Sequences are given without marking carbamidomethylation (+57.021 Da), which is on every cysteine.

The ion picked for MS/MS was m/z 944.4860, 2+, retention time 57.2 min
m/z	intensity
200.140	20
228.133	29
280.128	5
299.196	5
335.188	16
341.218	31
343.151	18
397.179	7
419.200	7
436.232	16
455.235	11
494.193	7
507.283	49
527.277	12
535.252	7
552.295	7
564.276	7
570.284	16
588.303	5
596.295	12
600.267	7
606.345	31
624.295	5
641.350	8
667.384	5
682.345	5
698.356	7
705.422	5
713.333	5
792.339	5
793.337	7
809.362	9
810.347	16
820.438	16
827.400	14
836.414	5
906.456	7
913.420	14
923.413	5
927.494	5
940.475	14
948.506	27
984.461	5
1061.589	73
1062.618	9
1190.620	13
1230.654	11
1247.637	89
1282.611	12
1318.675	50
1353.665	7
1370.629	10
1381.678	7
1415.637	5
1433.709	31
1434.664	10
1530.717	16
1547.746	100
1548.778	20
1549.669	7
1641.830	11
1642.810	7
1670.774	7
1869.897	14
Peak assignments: 335.188 is y3 +STK | 436.232 is y4 +T | 507.283 is y5 +A | 606.345 is y6 +V | 705.422 is y7 +V | 820.438 is y8 +D | 948.506 is y9 +Q | 1061.589 is y10 +I | 1190.620 is y11 +E | 1247.637 is y12 +G | 1318.675 is y13 +A | 1433.709 is y14 +D | 1547.746 is y15 +N | 228.133 is b2 +NL | 341.218 is b3 +I | 570.284 is b5 +ND | 698.356 is b7 +AG | 827.400 is b8 +E | 940.475 is b9 +I | 1282.611 is b12 +QDV | 1381.678 is b13 +V | 1530.717 is y15-NH3 | 1642.810 is y16-H2O | 624.295 is b6-NH3 | 810.347 is b8-NH3 | 200.140 is a2
Proposed peptide: NLINDAGEIQDVVATSTK (99%)
Modified residues: none
Formula: C79H134N22O31
Monoisotopic mass: 1886.9585 Da
Backbone bonds with an ion: 14 of 17
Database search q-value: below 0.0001
Protein's organism: Mus musculus
Measured neutral mass: 1886.957 Da
Order taken from the database: N1-L2, S16-K18

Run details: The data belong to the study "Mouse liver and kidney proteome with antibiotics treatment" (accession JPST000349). Origin (species): Mus musculus. Digestion: trypsin. The instrument in this experiment was TripleTOF 5600.